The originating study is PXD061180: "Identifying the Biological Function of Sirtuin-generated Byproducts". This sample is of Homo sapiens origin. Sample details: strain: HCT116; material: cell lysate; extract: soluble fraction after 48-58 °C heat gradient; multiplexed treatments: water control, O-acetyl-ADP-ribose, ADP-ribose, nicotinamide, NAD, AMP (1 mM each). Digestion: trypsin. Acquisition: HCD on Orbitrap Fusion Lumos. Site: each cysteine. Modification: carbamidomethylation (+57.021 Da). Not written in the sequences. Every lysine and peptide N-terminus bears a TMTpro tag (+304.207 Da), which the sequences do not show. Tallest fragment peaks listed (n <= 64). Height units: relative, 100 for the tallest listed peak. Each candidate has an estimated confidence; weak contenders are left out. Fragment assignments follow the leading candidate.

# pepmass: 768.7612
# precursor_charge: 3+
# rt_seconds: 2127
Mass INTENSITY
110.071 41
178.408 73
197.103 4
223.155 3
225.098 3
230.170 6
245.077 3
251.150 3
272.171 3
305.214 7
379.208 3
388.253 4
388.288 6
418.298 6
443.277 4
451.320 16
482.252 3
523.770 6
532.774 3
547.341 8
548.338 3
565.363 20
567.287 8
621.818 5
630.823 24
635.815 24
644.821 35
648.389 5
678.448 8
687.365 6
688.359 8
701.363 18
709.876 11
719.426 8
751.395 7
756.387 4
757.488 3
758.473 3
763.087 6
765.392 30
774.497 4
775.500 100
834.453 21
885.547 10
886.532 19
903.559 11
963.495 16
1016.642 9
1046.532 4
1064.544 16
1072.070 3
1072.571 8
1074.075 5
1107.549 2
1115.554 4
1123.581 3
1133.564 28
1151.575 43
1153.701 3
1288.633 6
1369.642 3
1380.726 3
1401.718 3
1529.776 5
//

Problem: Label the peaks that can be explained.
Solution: 110.071 = imm(H), 197.103 = int(SH-CO), 223.155 = int(HL-CO), 225.098 = int(SH), 245.077 = int(DE), 251.150 = int(HL), 305.214 = whole tag, 379.208 = int(HLQ), 388.253 = y4(2+), 418.298 = b1, 451.320 = y1, 547.341 = b2, 548.338 = y2-NH3, 565.363 = y2, 635.815 = b9-H2O(2+), 644.821 = b9(2+), 648.389 = b3, 678.448 = y3, 701.363 = b10(2+), 719.426 = b4, 756.387 = b11-H2O(2+), 757.488 = y4-H2O, 758.473 = y4-NH3, 763.087 = precursor-NH3(3+), 765.392 = b11(2+), 775.500 = y4, 834.453 = b5, 886.532 = y5-NH3, 903.559 = y5, 963.495 = b6, 1016.642 = y6, 1046.532 = b7-H2O, 1064.544 = b7, 1123.581 = a8, 1133.564 = b8-H2O, 1151.575 = b8, 1153.701 = y7, 1288.633 = b9, 1401.718 = b10, 1529.776 = b11

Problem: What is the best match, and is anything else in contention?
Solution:
1. LETADETSHLQPLNK: 99%